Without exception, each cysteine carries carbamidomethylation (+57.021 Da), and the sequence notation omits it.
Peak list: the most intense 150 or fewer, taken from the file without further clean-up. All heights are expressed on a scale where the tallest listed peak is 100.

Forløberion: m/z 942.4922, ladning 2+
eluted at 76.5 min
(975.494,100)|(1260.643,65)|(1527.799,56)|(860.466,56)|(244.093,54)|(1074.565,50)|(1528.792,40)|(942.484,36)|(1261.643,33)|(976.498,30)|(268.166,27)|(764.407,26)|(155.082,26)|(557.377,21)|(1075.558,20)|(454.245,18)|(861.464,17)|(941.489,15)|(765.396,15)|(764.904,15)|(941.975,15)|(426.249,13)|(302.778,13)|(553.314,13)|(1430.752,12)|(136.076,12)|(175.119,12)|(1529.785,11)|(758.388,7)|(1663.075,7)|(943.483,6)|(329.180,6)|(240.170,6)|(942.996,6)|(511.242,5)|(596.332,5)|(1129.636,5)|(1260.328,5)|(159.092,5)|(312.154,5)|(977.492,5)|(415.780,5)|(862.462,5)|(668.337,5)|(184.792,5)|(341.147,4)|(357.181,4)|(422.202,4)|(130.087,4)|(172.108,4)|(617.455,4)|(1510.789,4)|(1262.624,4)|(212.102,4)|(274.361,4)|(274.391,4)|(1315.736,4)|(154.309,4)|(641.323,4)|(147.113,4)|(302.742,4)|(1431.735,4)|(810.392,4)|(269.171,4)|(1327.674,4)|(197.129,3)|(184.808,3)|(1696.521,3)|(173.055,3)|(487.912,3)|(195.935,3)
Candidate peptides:
#1 GDALPGIWVDGMDVLAVR	0.99
PTMs: none
Elemental formula: C84H134N22O25S
Calculated mass: 1882.9611 Da
Precursor mass error: +4.6 ppm
Bonds covered: 10 of 17
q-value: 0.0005
Precursor neutral mass: 1882.970 Da
Order not fixed by the main ion series: G1-D2, G6-I7, G11-D13, V14-V17
Identified fragments: 155.082 internal PG, 159.092 immonium W, 173.055 b2, 175.119 y1, 244.093 b3, 268.166 internal LPG, 269.171 internal LPG iso1, 329.180 a4, 357.181 b4, 454.245 internal PGIW, 553.314 internal PGIWV, 557.377 y5, 668.337 internal PGIWVD, 764.407 y14++, 764.904 y14++ iso1, 860.466 y8, 861.464 y8 iso1, 862.462 y8 iso2, 942.484 p++, 975.494 y9, 976.498 y9 iso1, 1074.565 y10, 1260.643 y11, 1261.643 y11 iso1, 1430.752 y13, 1527.799 y14, 1528.792 y14 iso1, 1529.785 y14 iso2

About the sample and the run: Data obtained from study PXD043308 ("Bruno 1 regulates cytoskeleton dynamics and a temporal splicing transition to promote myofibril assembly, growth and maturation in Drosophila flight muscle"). Origin (species): Drosophila melanogaster. Conditions of this sample: material: flight muscle. For digestion, trypsin was used. Fragmentation: HCD; instrument: Q Exactive HF.